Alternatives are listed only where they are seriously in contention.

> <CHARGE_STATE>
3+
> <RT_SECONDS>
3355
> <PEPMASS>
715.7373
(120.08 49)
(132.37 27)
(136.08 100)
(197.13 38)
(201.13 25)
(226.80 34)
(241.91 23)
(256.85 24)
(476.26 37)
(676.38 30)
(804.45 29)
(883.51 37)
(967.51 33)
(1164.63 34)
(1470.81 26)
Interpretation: VSLLLYHGVPVYQSLGMLR
Match confidence: fairly confident, 90%
Lower-ranked matches: nothing close
Calculated monoisotopic mass: 2144.1816 Da
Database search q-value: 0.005
Stretches of unproven order: V1-G8, V9-V11, S14-L15, G16-R19
Fragment matches:
y4	476.26
y6 +SL	676.38
y7 +Q	804.45
y8 +Y	967.51
b8	883.51
internal-VP	197.13
internal-SL	201.13
Imm-Y	136.08

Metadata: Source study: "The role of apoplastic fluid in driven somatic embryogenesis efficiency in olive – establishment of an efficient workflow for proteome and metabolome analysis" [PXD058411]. The sample was taken from Olea europaea subsp. europaea. Experimental condition: strain: cultivar Galega vulgar, embryogenic line; material: conditioned culture medium (secretome). Protein cleavage by trypsin. Tandem mass spectra were obtained on Orbitrap Exploris 240.